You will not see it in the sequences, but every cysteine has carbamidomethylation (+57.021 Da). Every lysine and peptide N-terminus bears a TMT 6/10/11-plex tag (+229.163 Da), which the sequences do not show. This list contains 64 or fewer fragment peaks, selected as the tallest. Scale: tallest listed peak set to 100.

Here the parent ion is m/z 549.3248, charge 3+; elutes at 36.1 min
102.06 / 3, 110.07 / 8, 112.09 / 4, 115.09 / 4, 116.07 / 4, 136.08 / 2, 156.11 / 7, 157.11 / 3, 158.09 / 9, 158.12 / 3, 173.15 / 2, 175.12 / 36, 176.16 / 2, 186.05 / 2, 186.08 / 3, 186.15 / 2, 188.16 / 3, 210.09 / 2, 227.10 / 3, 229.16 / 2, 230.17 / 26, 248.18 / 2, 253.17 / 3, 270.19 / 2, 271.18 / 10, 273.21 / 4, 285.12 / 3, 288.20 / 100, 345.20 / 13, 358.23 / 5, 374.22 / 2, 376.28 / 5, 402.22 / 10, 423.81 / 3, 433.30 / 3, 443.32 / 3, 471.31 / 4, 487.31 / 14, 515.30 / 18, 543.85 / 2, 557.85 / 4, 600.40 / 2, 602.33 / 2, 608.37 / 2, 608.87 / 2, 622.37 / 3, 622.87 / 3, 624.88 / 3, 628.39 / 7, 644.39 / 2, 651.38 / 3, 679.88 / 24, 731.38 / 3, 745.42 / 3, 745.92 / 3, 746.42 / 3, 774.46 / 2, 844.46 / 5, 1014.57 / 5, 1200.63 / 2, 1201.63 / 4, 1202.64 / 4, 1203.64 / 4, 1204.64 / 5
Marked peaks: nothing assigned
Call: unidentified
Observed mass: 1644.953 Da

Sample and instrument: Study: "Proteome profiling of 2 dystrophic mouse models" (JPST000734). Taxon: Mus musculus. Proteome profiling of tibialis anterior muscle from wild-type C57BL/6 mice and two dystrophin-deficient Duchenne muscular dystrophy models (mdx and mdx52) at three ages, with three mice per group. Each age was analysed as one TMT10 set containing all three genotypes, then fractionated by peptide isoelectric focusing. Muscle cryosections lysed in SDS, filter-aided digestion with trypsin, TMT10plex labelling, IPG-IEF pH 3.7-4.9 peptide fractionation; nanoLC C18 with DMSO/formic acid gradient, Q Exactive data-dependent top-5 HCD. Conditions of this sample: strain: C57BL/6 background; material: tibialis anterior muscle; health: mixed: healthy and Duchenne muscular dystrophy models; time: 80 weeks of age; multiplexed genotypes: wild type, mdx, mdx52 (3 mice each); fraction: IEF fraction 46. Protease used: trypsin. Mass spectrometer Q Exactive, fragmentation HCD.